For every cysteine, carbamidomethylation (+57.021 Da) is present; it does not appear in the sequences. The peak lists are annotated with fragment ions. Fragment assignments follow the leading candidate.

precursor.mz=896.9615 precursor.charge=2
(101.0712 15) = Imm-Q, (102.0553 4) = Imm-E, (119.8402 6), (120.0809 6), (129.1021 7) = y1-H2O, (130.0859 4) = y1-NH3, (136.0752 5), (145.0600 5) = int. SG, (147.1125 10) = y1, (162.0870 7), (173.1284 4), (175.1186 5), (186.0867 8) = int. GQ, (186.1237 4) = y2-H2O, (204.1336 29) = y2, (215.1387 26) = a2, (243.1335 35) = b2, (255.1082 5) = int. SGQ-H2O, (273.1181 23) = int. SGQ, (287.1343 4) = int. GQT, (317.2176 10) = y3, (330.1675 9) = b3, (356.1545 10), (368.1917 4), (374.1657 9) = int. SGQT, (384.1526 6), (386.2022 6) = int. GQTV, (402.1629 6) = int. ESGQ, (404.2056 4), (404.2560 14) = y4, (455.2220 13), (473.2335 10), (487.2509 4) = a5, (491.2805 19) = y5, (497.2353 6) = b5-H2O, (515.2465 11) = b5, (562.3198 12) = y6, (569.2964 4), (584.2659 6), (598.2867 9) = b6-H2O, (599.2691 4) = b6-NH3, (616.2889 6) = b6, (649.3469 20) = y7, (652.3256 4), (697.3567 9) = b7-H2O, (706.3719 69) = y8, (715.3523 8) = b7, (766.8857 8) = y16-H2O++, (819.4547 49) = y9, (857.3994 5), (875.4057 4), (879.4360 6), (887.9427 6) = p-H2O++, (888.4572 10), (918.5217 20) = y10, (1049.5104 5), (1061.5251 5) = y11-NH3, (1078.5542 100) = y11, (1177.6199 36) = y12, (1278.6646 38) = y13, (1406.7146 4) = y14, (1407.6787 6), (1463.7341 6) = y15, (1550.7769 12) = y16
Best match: LESGQTVCVLGSASSLGK
How sure: almost certain, 99%
Mods: only the fixed ones
Elemental formula: C74H129N21O28S
Monoisotopic mass: 1791.9037 Da
Precursor mass error: +2.7 ppm
Explained intensity: 84%
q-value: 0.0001
Protein match: 4-alpha-glucanotransferase (AXG93_1175s1080, A0A176VMC8)
Position in protein: 180-197
Precursor neutral mass: 1791.908 Da
Residues whose order the peaks leave open: L1-E2

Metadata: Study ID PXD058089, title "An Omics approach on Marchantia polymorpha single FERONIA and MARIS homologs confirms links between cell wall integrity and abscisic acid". Species: Marchantia polymorpha. Digestion protease: trypsin. Data were collected with HCD fragmentation on Q Exactive Plus.